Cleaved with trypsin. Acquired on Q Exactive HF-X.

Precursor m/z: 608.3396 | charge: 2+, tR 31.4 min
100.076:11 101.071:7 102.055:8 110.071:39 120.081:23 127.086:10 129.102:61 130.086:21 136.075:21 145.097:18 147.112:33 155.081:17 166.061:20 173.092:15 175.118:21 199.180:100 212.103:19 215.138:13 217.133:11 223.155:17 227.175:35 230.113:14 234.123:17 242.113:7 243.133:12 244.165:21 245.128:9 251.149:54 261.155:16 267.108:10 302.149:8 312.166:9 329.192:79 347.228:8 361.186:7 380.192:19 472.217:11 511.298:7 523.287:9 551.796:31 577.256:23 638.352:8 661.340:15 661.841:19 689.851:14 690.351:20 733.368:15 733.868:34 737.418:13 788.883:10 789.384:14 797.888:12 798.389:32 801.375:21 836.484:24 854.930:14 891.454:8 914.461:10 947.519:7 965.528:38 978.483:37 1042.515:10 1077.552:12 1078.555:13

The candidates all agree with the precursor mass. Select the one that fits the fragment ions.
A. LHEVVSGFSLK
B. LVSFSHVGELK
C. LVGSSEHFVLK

LHEVVSGFSLK, labeled A.

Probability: 99%
Marked peaks: 129.102 is y1-H2O, 251.149 is b2, 110.071 is immonium H, 965.528 is y9, 147.112 is y1, 551.796 is y10++, 836.484 is y8, 120.081 is immonium F, 130.086 is y1-NH3, 380.192 is b3, 223.155 is a2, 737.418 is y7, 102.055 is immonium E, 347.228 is y3, 638.352 is y6, 947.519 is y9-H2O